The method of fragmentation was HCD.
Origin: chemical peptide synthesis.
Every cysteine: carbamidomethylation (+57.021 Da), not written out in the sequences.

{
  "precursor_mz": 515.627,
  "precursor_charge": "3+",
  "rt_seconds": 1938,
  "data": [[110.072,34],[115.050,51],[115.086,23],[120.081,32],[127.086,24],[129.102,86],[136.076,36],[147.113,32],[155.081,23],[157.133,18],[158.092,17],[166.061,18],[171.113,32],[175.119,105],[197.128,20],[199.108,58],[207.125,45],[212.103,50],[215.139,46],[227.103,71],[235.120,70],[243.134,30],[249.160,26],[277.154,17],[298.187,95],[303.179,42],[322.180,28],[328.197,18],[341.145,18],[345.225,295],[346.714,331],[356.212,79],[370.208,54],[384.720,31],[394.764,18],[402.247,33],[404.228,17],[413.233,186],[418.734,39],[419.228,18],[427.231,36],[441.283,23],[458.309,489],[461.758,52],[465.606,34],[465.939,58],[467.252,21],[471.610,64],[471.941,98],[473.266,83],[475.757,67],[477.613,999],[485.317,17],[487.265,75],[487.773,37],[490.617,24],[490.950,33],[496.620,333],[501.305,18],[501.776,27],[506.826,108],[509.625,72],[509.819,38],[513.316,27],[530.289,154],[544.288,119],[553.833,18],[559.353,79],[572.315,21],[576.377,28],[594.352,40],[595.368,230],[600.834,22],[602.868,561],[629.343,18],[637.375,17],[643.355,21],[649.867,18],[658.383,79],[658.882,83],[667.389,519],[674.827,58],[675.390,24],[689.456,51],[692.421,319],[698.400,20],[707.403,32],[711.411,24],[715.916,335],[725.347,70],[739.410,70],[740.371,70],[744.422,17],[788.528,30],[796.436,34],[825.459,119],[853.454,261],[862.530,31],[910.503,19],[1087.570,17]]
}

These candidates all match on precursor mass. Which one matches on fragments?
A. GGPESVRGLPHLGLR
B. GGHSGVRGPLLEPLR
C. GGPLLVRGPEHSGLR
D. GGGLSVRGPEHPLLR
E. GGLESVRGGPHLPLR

A, peptide GGPESVRGLPHLGLR. The counts of b and y ions that match are 25 for A, 5 for B, 9 for C, 5 for D and 5 for E.

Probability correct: 99%
Peak annotations: 110.07: imm. H, 115.05: b2, 127.09: int(GP-CO), 155.08: int(GP), 158.09: y1-NH3, 171.11: int(GL), 175.12: y1, 199.11: int(PE-CO), 207.13: int(PH-CO), 212.10: b3, 227.10: int(PE), 235.12: int(PH), 298.19: y5 2+, 328.20: y3-NH3, 341.15: b4, 345.23: y3, 346.71: y6 2+, 427.23: b9 2+, 441.28: y4-NH3, 458.31: y4, 475.76: b10 2+, 477.61: y13 3+, 496.62: y14 3+, 501.31: y9-NH3 2+, 509.63: precursor-H2O 3+, 509.82: y9 2+, 544.29: b11 2+, 559.35: y10 2+, 594.35: y11-NH3 2+, 595.37: y5, 600.83: b12 2+, 602.87: y11 2+, 629.34: b13 2+, 658.38: y12-H2O 2+, 658.88: y12-NH3 2+, 667.39: y12 2+, 675.39: y6-NH3, 692.42: y6, 707.40: y13-NH3 2+, 715.92: y13 2+, 740.37: b8, 744.42: y14 2+, 825.46: a9, 853.45: b9, 862.53: y8, 1087.57: b11